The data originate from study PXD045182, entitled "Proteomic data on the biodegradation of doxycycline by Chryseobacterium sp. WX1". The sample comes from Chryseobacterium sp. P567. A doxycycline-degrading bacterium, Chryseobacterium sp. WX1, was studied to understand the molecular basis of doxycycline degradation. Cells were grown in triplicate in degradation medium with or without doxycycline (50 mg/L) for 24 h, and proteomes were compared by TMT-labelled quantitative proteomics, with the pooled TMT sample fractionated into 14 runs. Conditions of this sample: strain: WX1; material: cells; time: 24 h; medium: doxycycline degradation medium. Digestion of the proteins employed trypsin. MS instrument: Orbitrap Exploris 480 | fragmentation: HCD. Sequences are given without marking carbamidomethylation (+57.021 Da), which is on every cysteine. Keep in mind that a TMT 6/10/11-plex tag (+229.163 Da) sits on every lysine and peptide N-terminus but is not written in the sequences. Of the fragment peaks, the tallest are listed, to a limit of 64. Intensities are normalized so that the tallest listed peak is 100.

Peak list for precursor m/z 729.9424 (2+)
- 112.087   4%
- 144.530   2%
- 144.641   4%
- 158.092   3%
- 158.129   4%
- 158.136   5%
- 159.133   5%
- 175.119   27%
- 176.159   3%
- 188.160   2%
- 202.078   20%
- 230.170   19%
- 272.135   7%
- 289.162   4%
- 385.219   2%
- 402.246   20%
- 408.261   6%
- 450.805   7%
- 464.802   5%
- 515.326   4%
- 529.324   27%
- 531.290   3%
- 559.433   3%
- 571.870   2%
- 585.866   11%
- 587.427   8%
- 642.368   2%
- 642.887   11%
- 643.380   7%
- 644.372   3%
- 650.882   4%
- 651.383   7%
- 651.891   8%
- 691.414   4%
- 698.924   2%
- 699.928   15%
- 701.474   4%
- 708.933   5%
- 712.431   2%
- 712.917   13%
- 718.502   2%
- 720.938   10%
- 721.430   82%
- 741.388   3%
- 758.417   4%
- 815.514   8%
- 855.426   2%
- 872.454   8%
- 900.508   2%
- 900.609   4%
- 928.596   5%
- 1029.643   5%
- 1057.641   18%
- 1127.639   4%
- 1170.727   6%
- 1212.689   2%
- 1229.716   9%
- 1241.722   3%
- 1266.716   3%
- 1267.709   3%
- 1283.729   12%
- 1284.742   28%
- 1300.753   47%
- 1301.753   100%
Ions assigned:
* 175.119 = y1
* 289.162 = y2
* 402.246 = y3
* 531.290 = y4
* 644.372 = y5
* 758.417 = y6
* 872.454 = y7
* 587.427 = b1
* 701.474 = b2
* 815.514 = b3
* 928.596 = b4
* 464.802 = b4(2+)
* 1057.641 = b5
* 529.324 = b5(2+)
* 1170.727 = b6
* 585.866 = b6(2+)
* 642.887 = b7(2+)
* 158.092 = y1-17
* 272.135 = y2-17
* 385.219 = y3-17
* 741.388 = y6-17
* 855.426 = y7-17
* 559.433 = a1
* 900.609 = a4
* 1029.643 = a5
* 720.938 = parent-18(2+)
* 721.430 = parent-17(2+)
* 112.087 = imm. R-17
* 230.170 = cleaved tag
Candidate: KNNIELNR (99%)
Modifications: only the fixed ones
Theoretical neutral mass: 1457.8720 Da
Precursor mass error: -1.2 ppm
Matched intensity: 47%
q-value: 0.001
Precursor neutral mass: 1457.870 Da
Residues whose order the peaks leave open: none